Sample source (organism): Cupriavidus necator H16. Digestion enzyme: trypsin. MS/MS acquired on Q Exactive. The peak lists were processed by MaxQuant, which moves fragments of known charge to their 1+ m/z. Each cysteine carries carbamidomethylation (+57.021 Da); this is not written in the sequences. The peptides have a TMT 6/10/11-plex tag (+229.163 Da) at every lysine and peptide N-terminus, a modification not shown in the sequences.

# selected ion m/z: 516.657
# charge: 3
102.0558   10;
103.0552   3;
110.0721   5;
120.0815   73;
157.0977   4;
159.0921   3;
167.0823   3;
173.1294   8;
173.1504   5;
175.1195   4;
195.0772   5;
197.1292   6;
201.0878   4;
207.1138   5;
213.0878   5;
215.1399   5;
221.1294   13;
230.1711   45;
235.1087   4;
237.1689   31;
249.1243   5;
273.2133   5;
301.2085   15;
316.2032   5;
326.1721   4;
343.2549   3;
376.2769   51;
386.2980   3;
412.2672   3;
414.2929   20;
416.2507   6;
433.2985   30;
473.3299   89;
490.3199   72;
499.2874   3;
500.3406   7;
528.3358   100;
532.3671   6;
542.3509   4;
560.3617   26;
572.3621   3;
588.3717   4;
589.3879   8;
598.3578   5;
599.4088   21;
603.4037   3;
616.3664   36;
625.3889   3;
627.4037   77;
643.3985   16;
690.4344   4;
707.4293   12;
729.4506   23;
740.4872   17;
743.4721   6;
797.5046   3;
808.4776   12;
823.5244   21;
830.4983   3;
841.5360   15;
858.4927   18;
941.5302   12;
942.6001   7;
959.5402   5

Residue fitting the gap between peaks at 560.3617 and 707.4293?
The separation is 147.0676, consistent with phenylalanine (F) at residue mass 147.0684.

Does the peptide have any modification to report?
No modifications to list.

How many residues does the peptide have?
It contains 10 residues.

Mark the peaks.
ion	m/z
y1	376.2769
y2	473.3299
y2(2+)	237.1689
y3	560.3617
y4	707.4293
y5	808.4776
b1	301.2085
b2	414.2929
b3	528.3358
b4	627.4037
b5	740.4872
b6	841.5360
y3-18	542.3509
b6-18	823.5244
a1	273.2133
a2	386.2980
a3	500.3406
a4	599.4088
internal LT-18	197.1292
internal FS-28	207.1138
internal LT	215.1399
internal TF-28	221.1294
internal FS	235.1087
internal TF	249.1243
immonium F	120.0815
tag ion	230.1711

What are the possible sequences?
ALNVLTFSPK
Chance of being right: 99%

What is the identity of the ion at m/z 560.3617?
At m/z 560.3617: y3, corresponding to the last 3 residues (SPK), charge 1+.

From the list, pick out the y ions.
y1, y2, y3, y4 and y5.

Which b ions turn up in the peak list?
b1, b2, b3, b4, b5 and b6.

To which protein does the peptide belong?
Large ribosomal subunit protein uL22 (rplV, Q0K624), residues 32 to 41.